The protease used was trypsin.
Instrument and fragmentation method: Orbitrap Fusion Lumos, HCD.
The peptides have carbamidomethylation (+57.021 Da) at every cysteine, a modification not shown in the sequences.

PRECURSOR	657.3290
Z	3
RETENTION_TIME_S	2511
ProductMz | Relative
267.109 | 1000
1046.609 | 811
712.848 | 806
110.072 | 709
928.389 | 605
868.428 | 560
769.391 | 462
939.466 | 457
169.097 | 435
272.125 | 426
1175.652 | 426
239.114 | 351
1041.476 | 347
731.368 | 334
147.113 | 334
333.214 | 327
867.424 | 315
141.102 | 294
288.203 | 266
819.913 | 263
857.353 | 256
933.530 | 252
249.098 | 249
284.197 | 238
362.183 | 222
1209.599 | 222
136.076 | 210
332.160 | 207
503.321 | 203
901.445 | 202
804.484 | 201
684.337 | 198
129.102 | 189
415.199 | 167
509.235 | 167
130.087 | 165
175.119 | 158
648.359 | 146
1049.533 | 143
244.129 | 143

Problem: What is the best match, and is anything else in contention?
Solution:
1. PAYTLGGTGGGVAHNEAELR (99%)

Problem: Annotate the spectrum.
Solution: 175.119 -> y1, 288.203 -> y2, 731.368 -> y6, 868.428 -> y7, 939.466 -> y8, 1209.599 -> y12, 684.337 -> y14++, 712.848 -> y15++, 769.391 -> y16++, 819.913 -> y17++, 901.445 -> y18++, 169.097 -> b2, 332.160 -> b3, 415.199 -> b4-H2O, 141.102 -> a2, 110.072 -> immonium H, 136.076 -> immonium Y

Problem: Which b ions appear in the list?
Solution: b2 and b3.

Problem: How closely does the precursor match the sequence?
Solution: By calculation the m/z is 657.3291, which means an error of -0.1 ppm.

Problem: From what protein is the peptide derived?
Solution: Carbamoyl phosphate synthase large chain (carB, Q2RK40), residues 160 to 179 (other genes whose proteins hold it: 2).